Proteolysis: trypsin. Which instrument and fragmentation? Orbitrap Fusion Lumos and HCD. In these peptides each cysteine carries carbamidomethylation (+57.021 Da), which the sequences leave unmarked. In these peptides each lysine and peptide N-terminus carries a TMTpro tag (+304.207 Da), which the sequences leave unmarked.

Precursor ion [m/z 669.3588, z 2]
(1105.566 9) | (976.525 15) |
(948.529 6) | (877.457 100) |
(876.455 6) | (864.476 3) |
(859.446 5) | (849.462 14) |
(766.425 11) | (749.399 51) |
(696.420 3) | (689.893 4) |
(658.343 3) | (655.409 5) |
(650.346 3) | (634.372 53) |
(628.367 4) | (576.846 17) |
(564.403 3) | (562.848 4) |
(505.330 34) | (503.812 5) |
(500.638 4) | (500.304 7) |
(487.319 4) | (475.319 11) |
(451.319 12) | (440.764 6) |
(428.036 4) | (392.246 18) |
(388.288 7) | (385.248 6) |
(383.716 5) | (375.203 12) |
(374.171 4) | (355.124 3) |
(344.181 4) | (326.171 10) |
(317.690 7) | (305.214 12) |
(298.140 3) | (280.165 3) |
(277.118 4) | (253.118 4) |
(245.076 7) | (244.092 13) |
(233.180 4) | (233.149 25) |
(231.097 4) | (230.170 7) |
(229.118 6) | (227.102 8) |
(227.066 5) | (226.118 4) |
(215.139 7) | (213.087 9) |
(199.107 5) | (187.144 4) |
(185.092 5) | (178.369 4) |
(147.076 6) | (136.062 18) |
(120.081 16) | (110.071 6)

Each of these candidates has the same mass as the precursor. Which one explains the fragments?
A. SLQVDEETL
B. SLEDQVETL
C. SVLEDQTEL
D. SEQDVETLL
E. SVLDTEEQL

Selected: B, SLEDQVETL. Count the b and y ions that match: 5 for A, 8 for B, 2 for C, 1 for D and 1 for E.

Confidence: confident
Ions assigned: [(877.46, "b5"), (634.37, "b3"), (749.40, "b4"), (505.33, "b2"), (233.15, "y2"), (392.25, "b1"), (976.53, "b6"), (849.46, "a5"), (244.09, "int(DQ)"), (305.21, "whole tag"), (213.09, "int(ET-H2O)"), (1105.57, "b7"), (245.08, "int(ED)"), (215.14, "y2-H2O"), (229.12, "int(VE)"), (948.53, "a6"), (859.45, "b5-H2O"), (227.07, "int(ED-H2O)"), (344.18, "y3-H2O"), (231.10, "int(ET)"), (487.32, "b2-H2O")]